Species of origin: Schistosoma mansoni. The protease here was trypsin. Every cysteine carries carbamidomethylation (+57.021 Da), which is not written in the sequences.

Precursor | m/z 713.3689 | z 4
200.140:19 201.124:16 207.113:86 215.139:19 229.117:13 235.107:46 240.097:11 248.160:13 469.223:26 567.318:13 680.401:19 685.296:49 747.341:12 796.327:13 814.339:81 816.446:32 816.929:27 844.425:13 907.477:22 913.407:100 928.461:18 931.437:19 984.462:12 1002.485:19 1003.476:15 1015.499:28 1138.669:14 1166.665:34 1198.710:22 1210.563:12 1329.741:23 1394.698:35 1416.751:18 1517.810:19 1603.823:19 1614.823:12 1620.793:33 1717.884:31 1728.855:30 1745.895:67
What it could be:
1) REQSVRPVTIYSTNNPTTNTTIETK | 0.90
Mods: none
Calculated mass: 2849.4519 Da
Precursor mass error: -1.9 ppm
Cleavages seen: 7 of 24
Fragment matches:
ion	m/z
y2+	248.160
y8+	907.477
b10+	1166.665
b11+	1329.741
b12+	1416.751
b13+	1517.810
b15+	1745.895
b14-NH3+	1614.823
b15-NH3+	1728.855
a10+	1138.669